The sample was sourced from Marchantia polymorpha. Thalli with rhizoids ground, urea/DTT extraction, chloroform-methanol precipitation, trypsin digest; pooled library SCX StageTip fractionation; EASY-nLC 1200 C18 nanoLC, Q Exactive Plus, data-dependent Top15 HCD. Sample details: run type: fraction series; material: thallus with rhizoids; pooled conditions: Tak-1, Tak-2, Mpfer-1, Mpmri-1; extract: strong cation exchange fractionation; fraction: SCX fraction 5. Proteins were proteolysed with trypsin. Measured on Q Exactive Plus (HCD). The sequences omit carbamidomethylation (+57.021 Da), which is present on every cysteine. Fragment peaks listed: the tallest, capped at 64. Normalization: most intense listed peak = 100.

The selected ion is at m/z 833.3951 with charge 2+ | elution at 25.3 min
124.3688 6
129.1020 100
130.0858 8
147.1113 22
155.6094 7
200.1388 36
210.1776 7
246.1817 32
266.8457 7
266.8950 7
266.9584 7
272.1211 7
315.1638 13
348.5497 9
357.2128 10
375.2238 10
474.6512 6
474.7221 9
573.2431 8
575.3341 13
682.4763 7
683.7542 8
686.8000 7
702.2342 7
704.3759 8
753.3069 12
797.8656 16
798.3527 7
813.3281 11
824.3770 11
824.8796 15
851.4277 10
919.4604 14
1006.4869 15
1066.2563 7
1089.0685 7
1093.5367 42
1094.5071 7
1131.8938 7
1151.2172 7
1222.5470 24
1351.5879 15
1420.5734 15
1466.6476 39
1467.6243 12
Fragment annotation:
y_1 +K	147.11
y_2 +V	246.18
y_3 +E	375.22
y_5 +SL	575.33
y_6 +E	704.38
y_8 +SQ	919.46
y_9 +S	1006.49
y_10 +S	1093.54
y_11 +E	1222.55
y_12 +E	1351.59
y_13 +D	1466.65
y_14(2+) +K	797.87
b_2 +AK	200.14
b_3 +D	315.16
b_5 +EE	573.24
b_13	1420.57
y_1-H2O	129.10
y_1-NH3	130.09
y_3-H2O	357.21
precursor-H2O(2+)	824.38
precursor-NH3(2+)	824.88
Plausible peptides:
#1 AKDEESSSQESLEVK [near certain]
PTMs: none | Chemical formula: C67H112N18O31 | Error: +0.9 ppm | Intensity explained: 71% | Bonds covered: 12 of 14 | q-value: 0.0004 | From protein: Nuclear cap-binding protein subunit 1 (AXG93_620s1100, A0A176VS48) | Protein positions: 710-724 | Organism: Marchantia polymorpha